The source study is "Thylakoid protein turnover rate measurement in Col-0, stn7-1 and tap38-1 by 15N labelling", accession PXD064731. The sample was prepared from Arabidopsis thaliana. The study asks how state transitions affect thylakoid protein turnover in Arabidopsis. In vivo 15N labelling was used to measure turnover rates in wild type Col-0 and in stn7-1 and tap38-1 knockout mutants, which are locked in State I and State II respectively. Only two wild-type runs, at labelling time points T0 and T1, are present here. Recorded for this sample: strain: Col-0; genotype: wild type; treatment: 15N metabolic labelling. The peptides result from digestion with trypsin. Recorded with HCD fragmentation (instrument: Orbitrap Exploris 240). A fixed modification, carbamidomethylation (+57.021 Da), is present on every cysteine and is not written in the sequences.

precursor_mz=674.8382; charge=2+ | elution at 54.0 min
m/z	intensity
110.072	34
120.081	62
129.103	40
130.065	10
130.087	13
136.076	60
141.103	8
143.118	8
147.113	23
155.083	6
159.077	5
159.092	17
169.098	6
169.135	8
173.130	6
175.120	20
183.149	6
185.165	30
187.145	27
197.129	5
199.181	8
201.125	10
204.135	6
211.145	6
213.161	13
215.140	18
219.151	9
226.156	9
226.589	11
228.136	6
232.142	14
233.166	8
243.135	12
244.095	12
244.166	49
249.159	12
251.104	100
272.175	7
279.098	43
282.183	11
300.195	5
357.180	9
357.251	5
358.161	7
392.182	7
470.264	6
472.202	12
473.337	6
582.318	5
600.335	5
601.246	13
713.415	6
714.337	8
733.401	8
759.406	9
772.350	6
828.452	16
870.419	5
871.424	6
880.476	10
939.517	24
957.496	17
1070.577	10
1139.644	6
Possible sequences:
1. DYLEDINEIPK (confidence 99%)
Mods: none
Calculated monoisotopic mass: 1347.6558 Da
Mass error: +4.5 ppm
Share of listed intensity explained: 45%
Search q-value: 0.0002
Precursor neutral mass: 1347.662 Da
Residues the ladder does not order: D1-Y2, N7-E8
What each peak is:
110.072	34	unassigned
120.081	62	unassigned
129.103	40	y1-18
130.065	10	unassigned
130.087	13	y1-17
136.076	60	imm. Y
141.103	8	unassigned
143.118	8	unassigned
147.113	23	y1
155.083	6	unassigned
159.077	5	unassigned
159.092	17	unassigned
169.098	6	unassigned
169.135	8	unassigned
173.130	6	unassigned
175.120	20	unassigned
183.149	6	unassigned
185.165	30	unassigned
187.145	27	unassigned
197.129	5	unassigned
199.181	8	unassigned
201.125	10	unassigned
204.135	6	unassigned
211.145	6	unassigned
213.161	13	unassigned
215.140	18	unassigned
219.151	9	unassigned
226.156	9	y2-18
226.589	11	unassigned
228.136	6	unassigned
232.142	14	unassigned
233.166	8	unassigned
243.135	12	unassigned
244.095	12	unassigned
244.166	49	y2
249.159	12	unassigned
251.104	100	a2
272.175	7	unassigned
279.098	43	b2
282.183	11	unassigned
300.195	5	unassigned
357.180	9	INE internal
357.251	5	y3
358.161	7	LED internal
392.182	7	b3
470.264	6	INEI internal
472.202	12	EDIN internal
473.337	6	unassigned
582.318	5	unassigned
600.335	5	y5
601.246	13	unassigned
713.415	6	y6
714.337	8	unassigned
733.401	8	unassigned
759.406	9	unassigned
772.350	6	unassigned
828.452	16	y7
870.419	5	unassigned
871.424	6	unassigned
880.476	10	unassigned
939.517	24	unassigned
957.496	17	y8
1070.577	10	y9
1139.644	6	unassigned